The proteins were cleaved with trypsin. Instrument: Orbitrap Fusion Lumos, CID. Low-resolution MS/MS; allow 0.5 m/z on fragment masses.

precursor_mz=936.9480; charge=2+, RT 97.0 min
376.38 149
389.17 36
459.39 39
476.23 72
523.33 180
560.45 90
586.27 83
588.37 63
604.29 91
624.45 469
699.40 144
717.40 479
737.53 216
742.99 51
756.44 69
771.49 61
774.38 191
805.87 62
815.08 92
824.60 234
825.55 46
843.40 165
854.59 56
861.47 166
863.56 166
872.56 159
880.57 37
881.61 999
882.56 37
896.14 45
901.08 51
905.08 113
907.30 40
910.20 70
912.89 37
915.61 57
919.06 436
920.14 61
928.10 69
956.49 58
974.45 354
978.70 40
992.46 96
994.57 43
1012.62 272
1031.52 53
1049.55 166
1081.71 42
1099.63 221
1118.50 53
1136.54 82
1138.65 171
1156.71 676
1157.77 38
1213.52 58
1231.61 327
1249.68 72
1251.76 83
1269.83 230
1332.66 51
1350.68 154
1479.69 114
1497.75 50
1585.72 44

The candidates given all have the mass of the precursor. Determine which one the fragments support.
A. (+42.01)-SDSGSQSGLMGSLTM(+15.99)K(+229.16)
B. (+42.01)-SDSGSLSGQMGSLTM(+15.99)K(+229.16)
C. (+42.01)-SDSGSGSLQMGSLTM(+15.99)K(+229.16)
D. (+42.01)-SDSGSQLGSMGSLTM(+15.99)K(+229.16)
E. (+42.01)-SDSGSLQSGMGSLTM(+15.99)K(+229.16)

Choose D, (+42.01)-SDSGSQLGSMGSLTM(+15.99)K(+229.16). Matches among the b and y ions: 23 for A, 21 for B, 21 for C, 27 for D and 23 for E.

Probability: 0.99
Peak identities:
ion	m/z
y6	881.61
y9	1156.71
b7	717.40
y3	624.45
b10-H2O	974.45
b13-H2O	1231.61
y7	1012.62
y5	824.60
y10	1269.83
y8	1099.63
y4	737.53
b8	774.38
y2	523.33
y9-H2O	1138.65
b11	1049.55
b9	861.47
y6-H2O or y15-H2O^2	863.56
b9-H2O	843.40
y15^2	872.56
b14	1350.68
y1	376.38
b7-H2O	699.40
b15-H2O	1479.69
b10	992.46
y14^2	815.08
b6	604.29
y10-H2O	1251.76
b6-H2O	586.27
b12	1136.54
b5	476.23
b13	1249.68
b8-H2O	756.44
prec-H2O^2	928.10
y13^2	771.49
b11-H2O	1031.52
b12-H2O	1118.50
y12^2	742.99
b14-H2O	1332.66
b15	1497.75
y5+i	825.55
y7-H2O	994.57
y8-H2O	1081.71
y9+i	1157.77
y6+i	882.56
b4	389.17